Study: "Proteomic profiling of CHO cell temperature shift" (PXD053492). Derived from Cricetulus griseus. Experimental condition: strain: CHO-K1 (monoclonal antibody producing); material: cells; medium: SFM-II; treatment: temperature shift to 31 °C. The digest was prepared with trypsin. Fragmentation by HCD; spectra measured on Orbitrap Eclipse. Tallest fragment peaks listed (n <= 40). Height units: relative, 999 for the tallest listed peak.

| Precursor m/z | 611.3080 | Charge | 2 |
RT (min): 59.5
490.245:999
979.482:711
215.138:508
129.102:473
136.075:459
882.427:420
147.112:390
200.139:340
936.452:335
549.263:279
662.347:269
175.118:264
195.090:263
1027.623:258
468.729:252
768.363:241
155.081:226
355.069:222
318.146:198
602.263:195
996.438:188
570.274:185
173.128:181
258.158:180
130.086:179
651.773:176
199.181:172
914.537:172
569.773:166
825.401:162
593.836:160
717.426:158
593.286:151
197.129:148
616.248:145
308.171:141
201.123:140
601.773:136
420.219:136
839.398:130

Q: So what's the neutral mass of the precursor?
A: 1220.601 Da, obtained as 2 × (m/z − 1.00728).

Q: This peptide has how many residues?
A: 11 amino acid residues.

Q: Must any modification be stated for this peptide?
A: No, none to report.

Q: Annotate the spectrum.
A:
* 490.245 = y9++
* 979.482 = y9
* 215.138 = a2
* 136.075 = immonium Y
* 882.427 = y8
* 549.263 = y5
* 662.347 = y6
* 175.118 = y1
* 155.081 = int. PG
* 318.146 = int. PGY
* 825.401 = y7
* 420.219 = y4

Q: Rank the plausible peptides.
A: EIPGYIETGSR - high, 99%